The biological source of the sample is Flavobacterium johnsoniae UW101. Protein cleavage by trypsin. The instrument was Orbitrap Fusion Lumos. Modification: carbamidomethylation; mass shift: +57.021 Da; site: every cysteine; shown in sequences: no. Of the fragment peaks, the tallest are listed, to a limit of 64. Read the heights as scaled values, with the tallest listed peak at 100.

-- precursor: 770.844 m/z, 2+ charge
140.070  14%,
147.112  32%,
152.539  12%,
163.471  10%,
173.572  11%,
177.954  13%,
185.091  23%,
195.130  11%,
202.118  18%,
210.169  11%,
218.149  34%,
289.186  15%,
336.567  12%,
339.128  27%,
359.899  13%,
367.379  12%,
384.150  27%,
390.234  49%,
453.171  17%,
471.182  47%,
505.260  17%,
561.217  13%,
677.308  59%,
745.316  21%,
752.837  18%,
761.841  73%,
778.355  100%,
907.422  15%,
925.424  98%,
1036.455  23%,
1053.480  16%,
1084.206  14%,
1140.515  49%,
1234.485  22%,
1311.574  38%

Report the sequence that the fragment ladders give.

The precursor's neutral mass is 1539.673 Da, given m/z 770.844 and charge 2+.

y series, reading in from the C-terminus, initial value water plus a proton (19.018):
y1 147.112: +128.094 = K
y2 218.149: +71.037 = A
y3 289.186: +71.037 = A
y4 390.234: +101.048 = T
y5 505.260: +115.026 = D
y7 677.308: +172.048 = a gap that may be D + G (this step gives no order)
y8 778.355: +101.047 = T
y9 925.424: +147.069 = F
y10 1053.480: +128.056 = Q
y11 1140.515: +87.035 = S
y13 1311.574: +171.059 = a gap that may be G + N (this step gives no order)
The gap from the last y ion to the whole peptide (MH+) is 229.11, which corresponds to a gap that may be Q + T (this step gives no order)

What the steps support is [gap 229.11][gap 171.059]SQFT[gap 172.048]DTAAK; they leave the rest open.

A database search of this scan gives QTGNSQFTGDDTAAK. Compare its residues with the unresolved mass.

QT weighs 229.106, for the gap of 229.11.
GN weighs 171.064, for the gap of 171.059.
GD weighs 172.048, for the gap of 172.048.
Its calculated mass is 1539.680 Da, and the precursor gives 1539.673.

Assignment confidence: confident, 99%
Annotation: y1 at 147.112, y2 at 218.149, y3 at 289.186, y4 at 390.234, y5 at 505.260, y7 at 677.308, y8 at 778.355, y9 at 925.424, y10 at 1053.480, y11 at 1140.515, y13 at 1311.574, y10-NH3 at 1036.455, b4-NH3 at 384.150, b5-NH3 at 471.182, b12-H2O at 1234.485, a2 at 202.118, parent-H2O++ at 761.841